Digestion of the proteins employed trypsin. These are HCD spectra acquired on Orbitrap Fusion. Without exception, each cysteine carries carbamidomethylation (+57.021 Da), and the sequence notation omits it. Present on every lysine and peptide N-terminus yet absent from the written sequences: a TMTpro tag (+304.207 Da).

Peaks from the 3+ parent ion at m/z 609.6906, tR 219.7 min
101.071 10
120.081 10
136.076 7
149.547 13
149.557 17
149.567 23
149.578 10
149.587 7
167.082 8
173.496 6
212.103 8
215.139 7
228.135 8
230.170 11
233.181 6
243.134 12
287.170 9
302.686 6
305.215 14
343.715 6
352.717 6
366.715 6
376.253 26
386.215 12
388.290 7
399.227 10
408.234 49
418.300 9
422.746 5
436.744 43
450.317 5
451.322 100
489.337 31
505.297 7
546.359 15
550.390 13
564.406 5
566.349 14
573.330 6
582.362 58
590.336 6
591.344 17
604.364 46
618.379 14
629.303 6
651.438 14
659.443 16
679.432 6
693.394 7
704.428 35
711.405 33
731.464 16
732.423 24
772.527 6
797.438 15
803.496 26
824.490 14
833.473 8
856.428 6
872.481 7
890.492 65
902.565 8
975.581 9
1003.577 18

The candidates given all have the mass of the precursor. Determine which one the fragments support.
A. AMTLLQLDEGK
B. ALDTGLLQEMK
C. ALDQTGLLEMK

C: ALDQTGLLEMK.

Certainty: 99%
What each peak is:
* 101.071 = Imm-Q
* 215.139 = LE-CO internal
* 243.134 = LE internal
* 305.215 = whole tag
* 376.253 = b1
* 451.322 = y1
* 489.337 = b2
* 582.362 = y2
* 604.364 = b3
* 693.394 = y3-H2O
* 704.428 = a4
* 711.405 = y3
* 732.423 = b4
* 824.490 = y4
* 833.473 = b5
* 872.481 = b6-H2O
* 890.492 = b6
* 975.581 = a7
* 1003.577 = b7